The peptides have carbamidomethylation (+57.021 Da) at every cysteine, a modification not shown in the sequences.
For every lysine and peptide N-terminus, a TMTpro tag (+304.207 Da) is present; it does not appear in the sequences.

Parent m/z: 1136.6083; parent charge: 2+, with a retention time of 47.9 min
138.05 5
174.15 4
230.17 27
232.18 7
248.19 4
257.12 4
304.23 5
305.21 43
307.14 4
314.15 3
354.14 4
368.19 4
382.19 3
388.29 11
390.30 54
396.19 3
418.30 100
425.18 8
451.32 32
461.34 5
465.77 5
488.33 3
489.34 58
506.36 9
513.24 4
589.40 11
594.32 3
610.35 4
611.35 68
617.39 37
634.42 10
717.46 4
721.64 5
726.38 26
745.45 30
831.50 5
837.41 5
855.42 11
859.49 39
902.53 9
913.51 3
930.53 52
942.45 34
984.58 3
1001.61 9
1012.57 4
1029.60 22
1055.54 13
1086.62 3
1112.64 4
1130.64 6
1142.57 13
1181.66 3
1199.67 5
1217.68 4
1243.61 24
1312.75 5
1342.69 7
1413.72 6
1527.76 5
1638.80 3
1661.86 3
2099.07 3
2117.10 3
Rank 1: LAQQNAVTSLSEDCK (almost certain, 99%)
Modifications: only the fixed ones
Chemical formula: C83[13C]14H164N22[15N]4O33S
Calculated monoisotopic mass: 2271.2026 Da
Explained intensity: 85%
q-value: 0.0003
From protein: Protein-tyrosine kinase 2-beta (Ptk2b, P70600)
Residues: 959-973
Organism: Rattus norvegicus
What each peak is:
257.12	int(QQ)
305.21	tag ion
314.15	int(QNA)
390.30	a1
418.30	b1
451.32	y1
461.34	a2
489.34	b2
589.40	a3
594.32	y2-NH3
611.35	y2
617.39	b3
717.46	a4
726.38	y3
745.45	b4
831.50	a5
837.41	y4-H2O
855.42	y4
859.49	b5
902.53	a6
913.51	b6-NH3
930.53	b6
942.45	y5
1001.61	a7
1012.57	b7-NH3
1029.60	b7
1055.54	y6
1112.64	b8-H2O
1130.64	b8
1142.57	y7
1199.67	b9-H2O
1217.68	b9
1243.61	y8
1312.75	b10-H2O
1342.69	y9
1413.72	y10
1527.76	y11
1638.80	y12-NH3
1661.86	b13

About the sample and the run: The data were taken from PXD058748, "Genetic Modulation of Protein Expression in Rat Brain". Species of origin: Rattus norvegicus. Recorded for this sample: material: whole brain. The protease used was trypsin. These are HCD spectra acquired on Orbitrap Fusion.